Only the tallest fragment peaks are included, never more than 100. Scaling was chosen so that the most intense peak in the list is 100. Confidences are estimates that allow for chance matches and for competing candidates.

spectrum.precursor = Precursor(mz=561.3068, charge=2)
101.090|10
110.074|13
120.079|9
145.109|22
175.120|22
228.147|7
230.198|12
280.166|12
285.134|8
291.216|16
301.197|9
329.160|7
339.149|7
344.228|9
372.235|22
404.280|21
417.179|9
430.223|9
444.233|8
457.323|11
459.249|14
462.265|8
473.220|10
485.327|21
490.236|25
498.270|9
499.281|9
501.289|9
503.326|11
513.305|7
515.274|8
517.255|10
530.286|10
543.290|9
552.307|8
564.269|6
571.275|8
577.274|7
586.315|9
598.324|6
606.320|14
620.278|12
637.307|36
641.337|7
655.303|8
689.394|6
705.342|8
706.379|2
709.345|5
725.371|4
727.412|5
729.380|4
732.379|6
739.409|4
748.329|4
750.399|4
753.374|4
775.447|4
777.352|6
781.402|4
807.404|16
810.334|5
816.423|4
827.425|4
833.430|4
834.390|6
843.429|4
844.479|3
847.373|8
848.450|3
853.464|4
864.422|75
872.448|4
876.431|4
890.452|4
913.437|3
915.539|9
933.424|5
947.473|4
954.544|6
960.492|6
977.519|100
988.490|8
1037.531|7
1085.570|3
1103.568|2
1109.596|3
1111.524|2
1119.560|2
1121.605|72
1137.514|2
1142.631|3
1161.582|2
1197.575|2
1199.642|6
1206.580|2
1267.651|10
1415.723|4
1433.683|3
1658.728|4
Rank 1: [+144.1021]-LGGIFGSGGGR (99%)
Mods: an iTRAQ 4-plex tag on the N-terminus | Formula: C46[13C]3H80N15[15N]O14 | Calculated mass: 1120.6111 Da | Mass error: -10.7 ppm | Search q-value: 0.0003
Peak identities:
immonium F	120.079
tag ion	145.109
y1	175.120
a1	230.198
y4-NH3	329.160
b3	372.235
a4	457.323
b4	485.327
y6	490.236
precursor-H2O++	552.307
y7-NH3	620.278
y7	637.307
y8-H2O	732.379
y8	750.399
y9	807.404
y10	864.422

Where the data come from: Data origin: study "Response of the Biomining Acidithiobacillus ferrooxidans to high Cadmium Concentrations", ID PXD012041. The sample analysed here came from Acidithiobacillus ferrooxidans ATCC 53993. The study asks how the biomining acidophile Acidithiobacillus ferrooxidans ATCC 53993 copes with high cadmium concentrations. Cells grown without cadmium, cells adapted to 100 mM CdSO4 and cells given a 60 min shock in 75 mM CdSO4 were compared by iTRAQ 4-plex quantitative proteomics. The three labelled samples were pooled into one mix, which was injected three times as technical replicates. Recorded for this sample: strain: ATCC 53993; material: cells; itraq mix: control (114), adapted to 100 mM CdSO4 (115), 60 min shock in 75 mM CdSO4 (116). Cleavage enzyme: trypsin. Recorded on TripleTOF 5600.